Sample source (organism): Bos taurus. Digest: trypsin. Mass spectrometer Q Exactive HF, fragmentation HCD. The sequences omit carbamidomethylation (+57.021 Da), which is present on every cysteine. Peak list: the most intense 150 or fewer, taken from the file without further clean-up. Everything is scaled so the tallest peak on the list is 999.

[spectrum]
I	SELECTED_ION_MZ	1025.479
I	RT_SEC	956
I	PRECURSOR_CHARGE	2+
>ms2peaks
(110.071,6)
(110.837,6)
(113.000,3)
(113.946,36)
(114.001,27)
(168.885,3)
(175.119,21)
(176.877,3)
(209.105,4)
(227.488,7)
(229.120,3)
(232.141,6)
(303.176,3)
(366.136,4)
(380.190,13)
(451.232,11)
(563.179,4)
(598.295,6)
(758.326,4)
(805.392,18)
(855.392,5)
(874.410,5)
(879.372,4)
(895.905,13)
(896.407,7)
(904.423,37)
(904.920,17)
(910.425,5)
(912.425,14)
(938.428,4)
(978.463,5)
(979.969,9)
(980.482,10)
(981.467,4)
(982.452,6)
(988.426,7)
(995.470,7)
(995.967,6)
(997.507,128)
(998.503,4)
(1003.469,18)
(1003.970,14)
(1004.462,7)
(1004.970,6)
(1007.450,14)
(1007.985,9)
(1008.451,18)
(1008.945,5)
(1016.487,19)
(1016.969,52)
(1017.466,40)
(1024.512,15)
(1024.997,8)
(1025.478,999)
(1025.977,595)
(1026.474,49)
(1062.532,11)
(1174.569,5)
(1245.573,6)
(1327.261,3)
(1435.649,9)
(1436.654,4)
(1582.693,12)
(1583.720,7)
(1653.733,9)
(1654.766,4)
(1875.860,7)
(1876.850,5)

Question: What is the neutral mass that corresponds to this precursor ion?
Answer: The expression (m/z − 1.00728) × 2 evaluates to 2048.943 Da.

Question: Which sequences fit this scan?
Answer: LEHAFCTETRPYNQGAR 0.99

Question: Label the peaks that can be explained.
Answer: 110.071 imm H; 175.119 y1; 209.105 int HA; 303.176 y3; 380.190 b3; 451.232 b4; 598.295 b5; 758.326 b6; 805.392 y7; 874.410 b14^2; 895.905 y15-NH3^2; 896.407 y15-NH3^2 iso1; 904.423 y15^2; 904.920 y15^2 iso1; 938.428 b16^2; 988.426 b8; 1016.487 precursor-H2O^2; 1016.969 precursor-NH3^2; 1017.466 precursor-NH3^2 iso1; 1025.478 precursor^2; 1025.977 precursor^2 iso1; 1026.474 precursor^2 iso2; 1062.532 y9; 1174.569 y10-NH3; 1245.573 b10; 1435.649 y12-NH3; 1436.654 y12-NH3 iso1; 1582.693 y13-NH3; 1653.733 y14-NH3; 1875.860 b16; 1876.850 b16 iso1

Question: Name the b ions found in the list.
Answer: b3, b4, b5, b6, b8, b10, b14 and b16.